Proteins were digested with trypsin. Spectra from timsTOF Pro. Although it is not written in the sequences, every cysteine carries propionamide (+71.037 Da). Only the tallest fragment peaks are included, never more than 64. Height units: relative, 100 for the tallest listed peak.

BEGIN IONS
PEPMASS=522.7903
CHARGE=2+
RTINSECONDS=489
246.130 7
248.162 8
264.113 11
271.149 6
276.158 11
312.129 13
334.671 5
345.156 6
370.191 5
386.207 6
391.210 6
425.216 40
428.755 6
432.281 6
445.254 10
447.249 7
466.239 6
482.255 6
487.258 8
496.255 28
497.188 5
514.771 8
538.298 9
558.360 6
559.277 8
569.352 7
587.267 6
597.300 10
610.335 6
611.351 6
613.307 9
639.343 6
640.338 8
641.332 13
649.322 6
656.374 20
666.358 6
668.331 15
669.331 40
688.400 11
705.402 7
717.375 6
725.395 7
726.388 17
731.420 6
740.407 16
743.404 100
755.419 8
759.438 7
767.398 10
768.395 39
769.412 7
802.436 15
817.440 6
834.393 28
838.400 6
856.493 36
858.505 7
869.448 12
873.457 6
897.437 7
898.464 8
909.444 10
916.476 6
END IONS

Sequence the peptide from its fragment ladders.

Given a precursor m/z of 522.7903 and a charge of 2+, the neutral mass equals 1043.566 Da.

y ladder, starting at 19.018 for water plus a proton, read from the C-terminus:
y2 248.162: +229.144 = a gap, perhaps K + T
y4 432.281: +184.119 = a gap, perhaps A + L/I
y5 569.352: +137.071 = H
y6 656.374: +87.022 = S
y7 743.404: +87.030 = S
y8 856.493: +113.089 = L/I
Mass difference, last y ion to MH+: 188.08 = a gap, perhaps G + M, or S + T

b-ion series, N-terminus onward, starting at 1.007 (a proton):
b? 613.307: +612.300 = an open gap
b? 726.388: +113.081 = L/I
b? 898.464: +172.076 = a gap, perhaps A + T
Between the last b ion and the whole peptide (MH+ - H2O): 128.10 = K

Across the two ladders, b 726.388 to the complement of y 248.162: 71.03 = A
Across the two ladders, b 898.464 to the complement of y 248.162: 101.05 = T

Partial sequence: (188.08 Da)LSSHLATK. Read L as L or I.

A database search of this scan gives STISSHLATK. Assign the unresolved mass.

188.08 = ST (calculated 188.080)
Its calculated mass is 1043.561 Da, and the precursor gives 1043.566.

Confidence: secure, 99%
Annotated peaks:
- 248.162: y2 +TK
- 432.281: y4 +LA
- 569.352: y5 +H
- 656.374: y6 +S
- 743.404: y7 +S
- 856.493: y8 +I
- 428.755: y8^2
- 613.307: b6
- 726.388: b7 +L
- 898.464: b9 +AT
- 639.343: y6-NH3
- 725.395: y7-H2O
- 312.129: int(SSH)
- 425.216: int(ISSH)